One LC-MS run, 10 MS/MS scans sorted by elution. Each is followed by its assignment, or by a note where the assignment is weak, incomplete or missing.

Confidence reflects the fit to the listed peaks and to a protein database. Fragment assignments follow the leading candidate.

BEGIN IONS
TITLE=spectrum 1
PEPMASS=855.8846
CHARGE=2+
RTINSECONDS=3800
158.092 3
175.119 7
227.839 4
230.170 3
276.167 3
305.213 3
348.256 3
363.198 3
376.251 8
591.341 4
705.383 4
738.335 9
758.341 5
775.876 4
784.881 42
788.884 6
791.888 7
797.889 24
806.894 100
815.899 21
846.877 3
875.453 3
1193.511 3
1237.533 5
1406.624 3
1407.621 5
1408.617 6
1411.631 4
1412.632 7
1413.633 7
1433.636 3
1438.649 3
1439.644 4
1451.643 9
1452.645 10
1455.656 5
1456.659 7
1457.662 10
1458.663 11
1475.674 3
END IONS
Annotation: y1 +R at 175.119, y2 +T at 276.167, y3 +S at 363.198, y7 at 738.335, b1 +(tmtpro)-A at 376.251, b3 +SQ at 591.341, b4 +N at 705.383, y1-NH3 at 158.092, y12-H3PO4 at 1237.533, b6-H3PO4 at 875.453, a1 at 348.256, precursor-H3PO4++ at 806.894, precursor-H2O++ at 846.877, cleaved tag at 305.213
Leading candidate: (tmtpro)-ASQNTS(ph)SSNSSTR
Estimated confidence: 65%
Lower-ranked matches: (tmtpro)-ASQNT(ph)SSSNSSTR (confidence 30%)
Species: Homo sapiens
Precursor neutral mass: 1709.755 Da

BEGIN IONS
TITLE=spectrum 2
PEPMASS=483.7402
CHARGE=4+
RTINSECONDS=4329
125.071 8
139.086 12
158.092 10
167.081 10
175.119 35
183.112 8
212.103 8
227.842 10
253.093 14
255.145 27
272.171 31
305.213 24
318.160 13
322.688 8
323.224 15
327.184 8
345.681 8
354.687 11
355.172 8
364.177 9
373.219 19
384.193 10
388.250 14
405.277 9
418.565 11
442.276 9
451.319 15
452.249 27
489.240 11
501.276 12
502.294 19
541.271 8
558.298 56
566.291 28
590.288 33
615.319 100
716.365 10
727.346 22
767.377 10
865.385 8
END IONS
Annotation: y1 +R at 175.119, y4 +ANE at 489.240, y5 +T at 590.288, y6 +H at 727.346, y6++ at 364.177, y1-NH3 at 158.092, y6-H2O++ at 355.172, cleaved tag at 305.213
Leading candidate: (tmtpro)-LNSNDEDIHTANER
Estimated confidence: 90%
Lower-ranked matches: none close
Modified residues: a TMTpro tag on the N-terminus
Molecular formula: C72[13C]7H127N23[15N]2O31
Species: Homo sapiens
Precursor neutral mass: 1930.932 Da

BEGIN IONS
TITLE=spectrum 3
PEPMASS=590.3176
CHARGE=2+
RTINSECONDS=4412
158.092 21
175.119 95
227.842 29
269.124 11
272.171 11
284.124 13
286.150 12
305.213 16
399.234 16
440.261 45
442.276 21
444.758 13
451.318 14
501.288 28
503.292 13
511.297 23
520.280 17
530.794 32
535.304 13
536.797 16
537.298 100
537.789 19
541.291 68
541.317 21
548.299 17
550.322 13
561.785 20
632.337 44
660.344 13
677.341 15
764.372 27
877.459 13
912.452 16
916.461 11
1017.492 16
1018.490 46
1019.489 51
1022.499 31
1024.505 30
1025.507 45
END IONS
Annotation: y1 +R at 175.119, y4 +SIQ at 503.292, y5 +E at 632.337, b2 +(tmtpro)-QD at 548.299, b3 +E at 677.341, b4 +S at 764.372, b5 +I at 877.459, y1-NH3 at 158.092, y2-NH3 at 286.150, y3-NH3 at 399.234, cleaved tag at 305.213
Leading candidate: (tmtpro)-QDESIQR
Estimated confidence: 99%
Lower-ranked matches: none close
Modified residues: a TMTpro tag on the N-terminus
Molecular formula: C42[13C]7H83N13[15N]2O18
Species: Homo sapiens
Precursor neutral mass: 1178.621 Da

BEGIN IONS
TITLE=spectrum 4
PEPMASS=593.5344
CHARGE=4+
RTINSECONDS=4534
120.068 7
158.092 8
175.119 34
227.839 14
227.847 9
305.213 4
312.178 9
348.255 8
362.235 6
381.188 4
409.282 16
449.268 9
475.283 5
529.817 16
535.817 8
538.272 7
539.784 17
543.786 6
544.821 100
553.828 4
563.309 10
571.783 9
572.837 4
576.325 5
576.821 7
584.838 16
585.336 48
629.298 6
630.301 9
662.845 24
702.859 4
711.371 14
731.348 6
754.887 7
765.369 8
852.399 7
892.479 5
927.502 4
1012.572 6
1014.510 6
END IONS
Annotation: y1 +R at 175.119, y2 +H at 312.178, y4 +PE at 538.272, b1 +(tmtpro)-G at 362.235, b2 +S at 449.268, b3 +N at 563.309, b5 +SD at 765.369, b6 +S at 852.399, y1-NH3 at 158.092, y10-H3PO4 at 1014.510, y13-H3PO4++ at 662.845, y14-H3PO4++ at 711.371, y15-H3PO4++ at 754.887, int PPGRPA at 576.325, cleaved tag at 305.213
Leading candidate: (tmtpro)-GSNSDSPPGRPAPAAS(ph)PEHR
Estimated confidence: 99%
Lower-ranked matches: none close
Modified residues: a TMTpro tag on the N-terminus and phosphorylation on S16
Molecular formula: C89[13C]7H153N30[15N]2O36P
Species: Homo sapiens
Precursor neutral mass: 2370.108 Da

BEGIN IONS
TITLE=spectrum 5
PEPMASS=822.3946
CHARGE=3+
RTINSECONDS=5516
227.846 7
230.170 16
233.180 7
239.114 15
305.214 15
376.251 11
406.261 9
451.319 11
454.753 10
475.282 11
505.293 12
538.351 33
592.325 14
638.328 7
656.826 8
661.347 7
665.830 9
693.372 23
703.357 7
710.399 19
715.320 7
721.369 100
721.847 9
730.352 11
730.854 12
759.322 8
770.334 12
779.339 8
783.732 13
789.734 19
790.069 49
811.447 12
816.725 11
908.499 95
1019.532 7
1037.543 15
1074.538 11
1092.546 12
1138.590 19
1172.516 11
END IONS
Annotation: y1 +K(tmtpro) at 451.319, y2 +S at 538.351, y4 +GD at 710.399, y5 +T at 811.447, y6 +P at 908.499, y6++ at 454.753, y7 +E at 1037.543, y8 +T at 1138.590, y9++ +H at 638.328, b1 +(tmtpro)-T at 406.261, b4 +S(ph)GE at 759.322, b11++ at 779.339, y4-NH3 at 693.372, y7-H2O at 1019.532, b2-H3PO4 at 475.282, b4-H3PO4 at 661.347, b8-H3PO4 at 1092.546, b8-H2O at 1172.516, b10-H3PO4++ at 665.830, b11-H3PO4++ at 730.352, b11-H2O++ at 770.334, precursor-H3PO4+++ at 789.734, precursor-NH3+++ at 816.725, int TH at 239.114, cleaved tag at 305.214, b11-H3PO4++ M+1 at 730.854, precursor-H3PO4+++ M+1 at 790.069
Leading candidate: (tmtpro)-TS(ph)GETTQTHTEPTGDSK(tmtpro)
Estimated confidence: 95%
Lower-ranked matches: none close
Modified residues: a TMTpro tag on the N-terminus, phosphorylation on S2 and a TMTpro tag on K17
Molecular formula: C86[13C]14H164N23[15N]4O42P
Species: Homo sapiens
Precursor neutral mass: 2464.162 Da

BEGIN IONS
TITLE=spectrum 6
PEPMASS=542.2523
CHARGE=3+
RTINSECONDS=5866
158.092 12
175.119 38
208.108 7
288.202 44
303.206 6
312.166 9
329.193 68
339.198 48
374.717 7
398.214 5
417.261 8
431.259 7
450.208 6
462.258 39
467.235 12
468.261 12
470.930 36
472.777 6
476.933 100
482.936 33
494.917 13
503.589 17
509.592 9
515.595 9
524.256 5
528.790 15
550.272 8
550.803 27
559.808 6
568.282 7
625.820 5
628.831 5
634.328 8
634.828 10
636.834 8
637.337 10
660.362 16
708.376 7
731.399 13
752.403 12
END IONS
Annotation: y1 +R at 175.119, y3 +PG at 329.193, b3++ +(tmtpro)-RTD at 339.198, b4++ +A at 374.717, b5++ +L at 431.259, y1-NH3 at 158.092, y3-NH3 at 312.166, y4-H3PO4 at 398.214, b3-NH3 at 660.362, b4-NH3 at 731.399, b6-H3PO4++ at 472.777, precursor-H3PO4+++ at 509.592
Leading candidate: (tmtpro)-RTDALT(ph)SS(ph)PGR
Estimated confidence: 65%
Lower-ranked matches: (tmtpro)-RTDALTS(ph)S(ph)PGR (confidence 30%)
Species: Homo sapiens
Precursor neutral mass: 1623.735 Da

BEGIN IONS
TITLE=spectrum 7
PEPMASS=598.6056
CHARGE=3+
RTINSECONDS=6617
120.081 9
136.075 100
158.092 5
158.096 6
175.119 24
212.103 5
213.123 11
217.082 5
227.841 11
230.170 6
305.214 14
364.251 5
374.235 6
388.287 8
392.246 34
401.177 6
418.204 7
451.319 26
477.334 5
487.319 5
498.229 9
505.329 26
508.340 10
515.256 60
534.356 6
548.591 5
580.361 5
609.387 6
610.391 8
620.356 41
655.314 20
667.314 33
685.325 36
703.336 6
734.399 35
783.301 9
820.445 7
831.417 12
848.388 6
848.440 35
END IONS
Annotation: y1 +R at 175.119, y3 +NE at 418.204, y4 +P at 515.256, y6 +ST(ph) at 783.301, b1 +(tmtpro)-S at 392.246, b2 +L at 505.329, b3 +D at 620.356, b4 +N at 734.399, b5 +N at 848.440, y1-NH3 at 158.092, y3-NH3 at 401.177, y4-NH3 at 498.229, y6-H3PO4 at 685.325, y7-H3PO4 at 848.388, b2-H2O at 487.319, b5-NH3 at 831.417, a1 at 364.251, a2 at 477.334, a5 at 820.445, int PN at 212.103, immonium Y at 136.075, cleaved tag at 305.214
Leading candidate: (tmtpro)-SLDNNYST(ph)PNER
Estimated confidence: 75%
Lower-ranked matches: (tmtpro)-SLDNNYS(ph)TPNER (confidence 25%)
Species: Homo sapiens
Precursor neutral mass: 1792.795 Da

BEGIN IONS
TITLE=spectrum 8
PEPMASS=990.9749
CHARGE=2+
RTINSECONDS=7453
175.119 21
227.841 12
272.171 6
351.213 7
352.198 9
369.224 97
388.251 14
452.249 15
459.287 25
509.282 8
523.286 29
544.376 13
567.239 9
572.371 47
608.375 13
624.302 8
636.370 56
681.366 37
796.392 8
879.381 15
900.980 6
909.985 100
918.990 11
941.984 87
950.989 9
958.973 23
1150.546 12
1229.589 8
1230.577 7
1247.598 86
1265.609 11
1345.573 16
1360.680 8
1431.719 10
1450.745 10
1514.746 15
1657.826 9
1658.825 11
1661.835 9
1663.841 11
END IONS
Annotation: y1 +R at 175.119, y2 +P at 272.171, y3 +P at 369.224, y12 at 1345.573, b1 +(tmtpro)-M(ox) at 452.249, b2 +A at 523.286, b3 +L at 636.370, y3-H2O at 351.213, y3-NH3 at 352.198, y5-H3PO4 at 509.282, y7-H3PO4 at 681.366, y8-H3PO4 at 796.392, y10-H2O++ at 567.239, y11-H3PO4 at 1150.546, y12-H3PO4 at 1247.598, y12-H3PO4++ at 624.302, y13-H3PO4 at 1360.680, y14-H3PO4 at 1431.719, b2-CH4SO at 459.287, b3-CH4SO at 572.371, b12-H3PO4 at 1514.746, a3 at 608.375, precursor-H3PO4++ at 941.984, precursor-CH4SO++ at 958.973
Leading candidate: (tmtpro)-M(ox)ALPPQEDATAS(ph)PPR
Estimated confidence: 98%
Lower-ranked matches: none close
Modified residues: a TMTpro tag on the N-terminus, oxidation on M1 and phosphorylation on S12
Molecular formula: C75[13C]7H135N20[15N]2O30PS
Species: Homo sapiens
Precursor neutral mass: 1979.935 Da

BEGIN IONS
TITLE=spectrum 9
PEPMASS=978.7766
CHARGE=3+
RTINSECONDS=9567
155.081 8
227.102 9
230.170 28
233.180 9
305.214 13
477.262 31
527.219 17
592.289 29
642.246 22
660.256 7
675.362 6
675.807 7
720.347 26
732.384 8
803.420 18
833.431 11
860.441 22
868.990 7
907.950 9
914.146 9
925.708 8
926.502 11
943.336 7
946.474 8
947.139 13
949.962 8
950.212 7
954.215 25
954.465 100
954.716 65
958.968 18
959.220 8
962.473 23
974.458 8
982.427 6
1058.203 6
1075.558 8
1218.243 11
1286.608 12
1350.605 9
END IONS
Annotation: b2 +(tmtpro)-GD at 477.262, b4 +PT at 675.362, b5 +G at 732.384, b6 +A at 803.420, b7 +G at 860.441, y13-H3PO4 at 1350.605, y13-H3PO4++ at 675.807, cleaved tag at 305.214
Leading candidate: (tmtpro)-GDPTGAGPEASLEPGADS(ph)VSM(ox)QAFSR
Estimated confidence: 25%
Lower-ranked matches: (tmtpro)-GDPTGAGPEASLEPGADSVSM(ox)QAFS(ph)R (confidence 15%); (tmtpro)-GDPTGAGPEASLEPGADSVS(ph)M(ox)QAFSR (confidence 15%)
Precursor neutral mass: 2933.308 Da

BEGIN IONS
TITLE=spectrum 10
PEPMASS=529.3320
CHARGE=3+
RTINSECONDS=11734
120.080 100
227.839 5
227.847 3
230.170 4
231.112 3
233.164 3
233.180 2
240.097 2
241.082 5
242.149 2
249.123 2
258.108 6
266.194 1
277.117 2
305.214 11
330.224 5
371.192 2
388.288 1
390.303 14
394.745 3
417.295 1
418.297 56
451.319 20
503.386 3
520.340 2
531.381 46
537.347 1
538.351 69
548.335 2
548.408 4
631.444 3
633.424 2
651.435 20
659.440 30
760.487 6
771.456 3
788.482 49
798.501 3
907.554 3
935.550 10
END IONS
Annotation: y1 +K(tmtpro) at 451.319, y2 +S at 538.351, y3 +L at 651.435, y4 +F at 798.501, b1 +(tmtpro)-I at 418.297, b2 +I at 531.381, b3 +Q at 659.440, b4 +E at 788.482, b5 +F at 935.550, y2-H2O at 520.340, y3-H2O at 633.424, b4-NH3 at 771.456, a1 at 390.303, a2 at 503.386, a3 at 631.444, a4 at 760.487, a5 at 907.554, int QE-H2O at 240.097, int IQ at 242.149, int EF-CO at 249.123, int QE at 258.108, int EF at 277.117, int IQE at 371.192, immonium F at 120.080, cleaved tag at 305.214
Leading candidate: (tmtpro)-IIQEFLSK(tmtpro)
Estimated confidence: 99%
Lower-ranked matches: none close
Modified residues: a TMTpro tag on the N-terminus and a TMTpro tag on K8
Molecular formula: C62[13C]14H126N12[15N]4O19
Species: Homo sapiens
Precursor neutral mass: 1584.974 Da

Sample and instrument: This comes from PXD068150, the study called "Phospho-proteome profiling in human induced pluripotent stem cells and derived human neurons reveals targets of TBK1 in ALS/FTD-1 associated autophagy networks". Sample source (organism): Homo sapiens. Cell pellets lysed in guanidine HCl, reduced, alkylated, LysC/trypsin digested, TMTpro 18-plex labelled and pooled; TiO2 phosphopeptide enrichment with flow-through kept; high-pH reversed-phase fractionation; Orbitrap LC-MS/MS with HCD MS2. The sample: method: TMTpro 18-plex, Orbitrap HCD MS2. Protein cleavage by trypsin. Fragmentation = HCD.